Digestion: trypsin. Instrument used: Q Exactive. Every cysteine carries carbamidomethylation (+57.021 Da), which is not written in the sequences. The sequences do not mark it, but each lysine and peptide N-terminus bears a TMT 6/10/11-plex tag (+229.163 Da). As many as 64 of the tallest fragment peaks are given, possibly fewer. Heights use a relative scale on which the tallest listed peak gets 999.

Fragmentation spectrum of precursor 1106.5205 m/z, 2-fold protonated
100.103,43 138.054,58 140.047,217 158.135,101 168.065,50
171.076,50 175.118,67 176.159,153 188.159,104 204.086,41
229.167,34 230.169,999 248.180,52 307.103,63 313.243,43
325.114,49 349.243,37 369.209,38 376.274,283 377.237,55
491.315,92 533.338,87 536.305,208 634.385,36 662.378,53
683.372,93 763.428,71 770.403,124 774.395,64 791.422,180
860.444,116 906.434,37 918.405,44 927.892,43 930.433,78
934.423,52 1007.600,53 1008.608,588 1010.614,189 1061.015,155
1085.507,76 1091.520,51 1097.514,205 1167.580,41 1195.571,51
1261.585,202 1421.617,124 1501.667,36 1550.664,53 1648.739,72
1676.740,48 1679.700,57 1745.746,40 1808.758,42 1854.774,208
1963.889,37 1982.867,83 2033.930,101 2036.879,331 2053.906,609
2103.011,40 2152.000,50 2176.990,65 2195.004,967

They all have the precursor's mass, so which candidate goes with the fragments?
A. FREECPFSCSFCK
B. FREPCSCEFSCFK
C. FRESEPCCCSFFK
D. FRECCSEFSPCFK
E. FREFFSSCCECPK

Result: A, FREECPFSCSFCK. Compare the matched b and y ions: 16 for A, 9 for B, 7 for C, 8 for D and 7 for E.

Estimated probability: 99%
Identified fragments: intact tag (230.17); a(1) (349.24); y(1) (376.27); b(1) (377.24); b(2) (533.34); y(2) (536.31); a(3) (634.39); b(3) (662.38); y(3) (683.37); a(4) (763.43); y(4) (770.40); b(4)-17 (774.40); b(4) (791.42); y(12)^2 (918.41); y(5) (930.43); b(5)-17 (934.42); precursor-18^2 (1097.51); a(7) (1167.58); b(7) (1195.57); y(8) (1261.59); y(9) (1421.62); y(10) (1550.66); a(11) (1648.74); b(11) (1676.74); y(11) (1679.70)